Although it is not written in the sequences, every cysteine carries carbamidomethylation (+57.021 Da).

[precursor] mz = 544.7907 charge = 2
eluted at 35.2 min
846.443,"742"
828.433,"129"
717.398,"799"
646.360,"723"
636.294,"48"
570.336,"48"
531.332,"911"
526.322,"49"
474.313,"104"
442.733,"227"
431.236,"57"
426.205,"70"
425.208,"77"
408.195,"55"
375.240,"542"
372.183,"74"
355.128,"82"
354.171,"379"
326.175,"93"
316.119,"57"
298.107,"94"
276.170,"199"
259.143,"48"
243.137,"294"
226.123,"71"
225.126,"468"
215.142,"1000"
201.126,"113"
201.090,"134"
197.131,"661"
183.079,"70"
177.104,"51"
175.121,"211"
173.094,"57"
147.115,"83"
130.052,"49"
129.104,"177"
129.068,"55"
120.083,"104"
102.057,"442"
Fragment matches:
102.06 → a1+
173.09 → int EA-CO
175.12 → y1+
183.08 → int EA-H2O
201.09 → int EA
201.13 → int VT
215.14 → a2+
225.13 → b2-H2O+
243.14 → b2+
259.14 → y2-NH3+
276.17 → y2+
298.11 → int EAD-H2O
316.12 → int EAD
354.17 → b3-H2O+
372.18 → b3+
375.24 → y3+
425.21 → b4-H2O+
474.31 → y4+
531.33 → y5+
646.36 → y6+
717.40 → y7+
828.43 → y8-H2O+
846.44 → y8+
Sequence: ELEADGVVTR (99%)
Mods: none
Molecular formula: C45H77N13O18
Protein: Winged helix-turn-helix transcriptional regulator (RAK27_12595, A0AAW9K5L3)

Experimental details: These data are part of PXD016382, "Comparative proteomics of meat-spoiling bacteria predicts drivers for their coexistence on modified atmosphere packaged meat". Proteins were cut into peptides with trypsin. Data were collected with HCD fragmentation on Q Exactive HF-X.